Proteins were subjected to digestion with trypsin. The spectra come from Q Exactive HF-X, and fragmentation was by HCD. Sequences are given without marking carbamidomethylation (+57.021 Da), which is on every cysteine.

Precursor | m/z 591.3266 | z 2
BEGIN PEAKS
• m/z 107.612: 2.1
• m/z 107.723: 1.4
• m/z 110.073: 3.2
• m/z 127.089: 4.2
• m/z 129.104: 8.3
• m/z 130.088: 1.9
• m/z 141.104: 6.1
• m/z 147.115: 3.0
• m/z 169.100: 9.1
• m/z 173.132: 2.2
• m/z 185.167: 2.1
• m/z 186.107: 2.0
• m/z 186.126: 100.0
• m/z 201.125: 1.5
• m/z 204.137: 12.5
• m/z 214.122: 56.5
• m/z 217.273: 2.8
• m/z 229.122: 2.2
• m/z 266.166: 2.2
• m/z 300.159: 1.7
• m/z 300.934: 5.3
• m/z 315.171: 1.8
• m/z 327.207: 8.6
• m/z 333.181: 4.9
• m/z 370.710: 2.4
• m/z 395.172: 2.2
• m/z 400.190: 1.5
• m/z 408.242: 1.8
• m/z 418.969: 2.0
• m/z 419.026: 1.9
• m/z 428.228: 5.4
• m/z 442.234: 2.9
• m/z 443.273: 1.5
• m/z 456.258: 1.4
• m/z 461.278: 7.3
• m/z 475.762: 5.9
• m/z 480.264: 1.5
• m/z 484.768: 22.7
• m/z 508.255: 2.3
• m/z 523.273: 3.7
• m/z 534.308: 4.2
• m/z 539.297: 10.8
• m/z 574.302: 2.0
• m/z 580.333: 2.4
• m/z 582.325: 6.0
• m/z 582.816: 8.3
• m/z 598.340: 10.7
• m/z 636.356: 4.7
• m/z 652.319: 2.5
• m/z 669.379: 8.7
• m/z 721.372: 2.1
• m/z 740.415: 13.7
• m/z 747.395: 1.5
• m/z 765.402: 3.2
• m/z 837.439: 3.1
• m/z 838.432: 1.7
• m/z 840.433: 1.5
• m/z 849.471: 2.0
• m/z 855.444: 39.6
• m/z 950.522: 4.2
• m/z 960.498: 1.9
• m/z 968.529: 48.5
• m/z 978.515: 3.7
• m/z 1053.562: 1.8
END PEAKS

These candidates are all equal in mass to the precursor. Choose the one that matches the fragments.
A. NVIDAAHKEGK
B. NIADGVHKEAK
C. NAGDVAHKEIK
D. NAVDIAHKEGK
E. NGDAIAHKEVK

Best fit: A
The number of matched b and y ions is 18 for A, 2 for B, 1 for C, 10 for D and 1 for E.

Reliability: confident, 99%
Fragment ions: 110.073 is imm(H) | 129.104 is y1-H2O | 130.088 is y1-NH3 | 147.115 is y1 | 186.126 is a2 | 201.125 is int ID-CO | 204.137 is y2 | 214.122 is b2 | 229.122 is int ID | 266.166 is int HK | 300.159 is int IDA | 315.171 is y3-H2O | 327.207 is b3 | 333.181 is y3 | 370.710 is y7++ | 395.172 is int DAAH | 408.242 is int AAHK | 428.228 is y8++ | 442.234 is b4 | 461.278 is y4 | 475.762 is y9-H2O++ | 484.768 is y9++ | 534.308 is y10++ | 580.333 is y5-H2O | 582.325 is parent-H2O++ | 582.816 is parent-NH3++ | 598.340 is y5 | 669.379 is y6 | 721.372 is b7 | 740.415 is y7 | 837.439 is y8-H2O | 849.471 is b8 | 855.444 is y8 | 950.522 is y9-H2O | 960.498 is b9-H2O | 968.529 is y9 | 978.515 is b9